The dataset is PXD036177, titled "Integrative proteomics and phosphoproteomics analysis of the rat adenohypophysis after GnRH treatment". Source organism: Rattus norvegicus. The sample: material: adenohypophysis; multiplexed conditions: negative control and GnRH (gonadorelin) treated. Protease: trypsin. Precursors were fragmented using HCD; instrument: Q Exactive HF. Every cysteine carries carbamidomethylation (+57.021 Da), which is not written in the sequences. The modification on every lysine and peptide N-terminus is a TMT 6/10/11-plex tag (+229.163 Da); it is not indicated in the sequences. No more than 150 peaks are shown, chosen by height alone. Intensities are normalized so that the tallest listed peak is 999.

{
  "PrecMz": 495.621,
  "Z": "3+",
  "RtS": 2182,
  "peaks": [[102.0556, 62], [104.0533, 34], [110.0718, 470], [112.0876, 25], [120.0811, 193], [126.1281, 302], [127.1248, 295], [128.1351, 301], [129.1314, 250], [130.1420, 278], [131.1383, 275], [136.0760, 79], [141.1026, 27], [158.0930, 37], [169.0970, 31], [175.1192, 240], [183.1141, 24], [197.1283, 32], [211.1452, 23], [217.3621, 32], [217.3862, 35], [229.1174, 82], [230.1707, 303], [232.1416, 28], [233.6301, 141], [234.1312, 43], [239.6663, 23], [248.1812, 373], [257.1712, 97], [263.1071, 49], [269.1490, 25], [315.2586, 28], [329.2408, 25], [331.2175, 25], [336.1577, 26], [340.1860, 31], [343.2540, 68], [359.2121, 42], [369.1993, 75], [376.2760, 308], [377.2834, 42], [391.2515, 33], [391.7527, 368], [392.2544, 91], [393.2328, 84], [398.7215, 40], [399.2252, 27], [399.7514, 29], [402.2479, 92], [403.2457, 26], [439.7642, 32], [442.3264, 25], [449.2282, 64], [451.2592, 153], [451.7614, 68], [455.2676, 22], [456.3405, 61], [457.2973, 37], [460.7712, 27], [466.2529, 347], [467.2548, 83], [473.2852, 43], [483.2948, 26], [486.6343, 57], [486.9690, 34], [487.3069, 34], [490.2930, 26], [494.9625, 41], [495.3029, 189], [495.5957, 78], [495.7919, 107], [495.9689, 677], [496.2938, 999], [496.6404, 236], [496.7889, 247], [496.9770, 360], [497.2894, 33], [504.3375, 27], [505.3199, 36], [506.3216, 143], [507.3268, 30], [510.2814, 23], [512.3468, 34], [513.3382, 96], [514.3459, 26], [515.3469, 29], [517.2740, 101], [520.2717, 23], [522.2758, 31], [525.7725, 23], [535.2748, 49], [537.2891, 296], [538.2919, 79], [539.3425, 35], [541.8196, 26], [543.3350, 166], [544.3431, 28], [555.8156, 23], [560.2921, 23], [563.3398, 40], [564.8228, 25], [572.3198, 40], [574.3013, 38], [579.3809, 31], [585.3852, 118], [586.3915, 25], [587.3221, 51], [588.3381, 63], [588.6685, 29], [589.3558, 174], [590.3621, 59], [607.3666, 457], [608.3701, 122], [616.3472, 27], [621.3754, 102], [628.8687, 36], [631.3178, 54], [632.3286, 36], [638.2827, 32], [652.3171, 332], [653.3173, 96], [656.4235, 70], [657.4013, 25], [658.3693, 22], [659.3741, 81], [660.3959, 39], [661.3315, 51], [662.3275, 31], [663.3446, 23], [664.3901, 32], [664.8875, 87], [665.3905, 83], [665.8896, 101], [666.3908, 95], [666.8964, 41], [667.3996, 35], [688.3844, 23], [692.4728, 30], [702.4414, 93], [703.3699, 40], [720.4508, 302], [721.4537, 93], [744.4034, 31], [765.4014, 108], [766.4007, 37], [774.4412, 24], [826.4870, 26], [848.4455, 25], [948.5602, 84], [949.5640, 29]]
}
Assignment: YITIIDAPGHR
Match probability: 99%
Other candidates: none in contention
Elemental formula: C65[13C]4H110N17[15N]O18 | Matched intensity: 43% | Cleavages seen: 9 of 10 | Neutral mass: 1483.841 Da | Specificity: one end was not made by the enzyme | Stretches of unproven order: G9-H10
Peak assignments: 110.07 immonium H; 112.09 immonium R-NH3; 126.13 tag reporter; 127.12 tag reporter; 128.14 tag reporter; 129.13 tag reporter; 130.14 tag reporter; 131.14 tag reporter; 136.08 immonium Y; 141.10 AP-CO internal; 158.09 y1-NH3; 169.10 AP internal; 175.12 y1; 229.12 ID internal; 230.17 cleaved tag; 233.63 y4(2+); 234.13 y4(2+) isotope; 269.15 y5(2+); 369.20 y3; 393.23 b1; 449.23 y4-NH3; 466.25 y4; 467.25 y4 isotope; 506.32 b2; 507.33 b2 isotope; 537.29 y5; 538.29 y5 isotope; 589.36 b3-H2O; 590.36 b3-H2O isotope; 607.37 b3; 608.37 b3 isotope; 652.32 y6; 653.32 y6 isotope; 702.44 b4-H2O; 720.45 b4; 721.45 b4 isotope; 765.40 y7; 766.40 y7 isotope; 948.56 b6; 949.56 b6 isotope